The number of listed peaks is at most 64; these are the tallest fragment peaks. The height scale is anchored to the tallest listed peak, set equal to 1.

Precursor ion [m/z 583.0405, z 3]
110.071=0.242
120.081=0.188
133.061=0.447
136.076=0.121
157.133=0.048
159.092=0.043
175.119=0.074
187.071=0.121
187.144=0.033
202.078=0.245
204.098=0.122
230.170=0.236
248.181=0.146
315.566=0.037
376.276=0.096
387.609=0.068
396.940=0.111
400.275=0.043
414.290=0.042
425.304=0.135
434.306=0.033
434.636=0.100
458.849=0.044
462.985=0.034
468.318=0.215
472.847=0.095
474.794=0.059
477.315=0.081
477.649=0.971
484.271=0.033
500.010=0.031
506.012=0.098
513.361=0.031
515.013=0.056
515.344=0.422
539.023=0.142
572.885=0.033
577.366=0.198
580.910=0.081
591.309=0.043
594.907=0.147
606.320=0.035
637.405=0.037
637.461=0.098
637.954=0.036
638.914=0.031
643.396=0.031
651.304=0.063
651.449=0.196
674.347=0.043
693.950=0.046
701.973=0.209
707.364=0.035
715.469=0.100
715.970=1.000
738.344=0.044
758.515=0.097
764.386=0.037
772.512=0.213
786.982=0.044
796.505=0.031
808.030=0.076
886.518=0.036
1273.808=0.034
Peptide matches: {"[TMT6plex]-K[TMT6plex]K[TMT6plex]PFIELAN": "99%"}
Formula: C74[13C]12H142N15[15N]3O19
Error: -0.9 ppm
Explained intensity: 39%
Bond coverage: 6 of 8
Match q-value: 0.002
Stretches of unproven order: K1-K2, P3-F4
What each peak is: 120.081 imm(F) | 133.061 y1 | 187.071 y2-NH3 | 204.098 y2 | 230.170 tag ion | 472.847 b2^2 | 577.366 precursor-NH3^3 | 594.907 b4^2 | 651.449 b5^2 | 715.469 int. K[TMT6plex]PFI | 715.970 b6^2 | 772.512 b7^2 | 808.030 b8^2

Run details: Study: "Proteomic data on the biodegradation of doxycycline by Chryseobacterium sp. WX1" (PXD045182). The sample analysed here came from Chryseobacterium sp. P567. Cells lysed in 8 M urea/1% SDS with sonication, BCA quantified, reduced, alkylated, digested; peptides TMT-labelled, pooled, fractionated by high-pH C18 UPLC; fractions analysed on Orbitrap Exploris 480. Conditions of this sample: strain: WX1; material: cells; time: 24 h; medium: doxycycline degradation medium. The digestion used trypsin. Which instrument and fragmentation? Orbitrap Exploris 480 and HCD.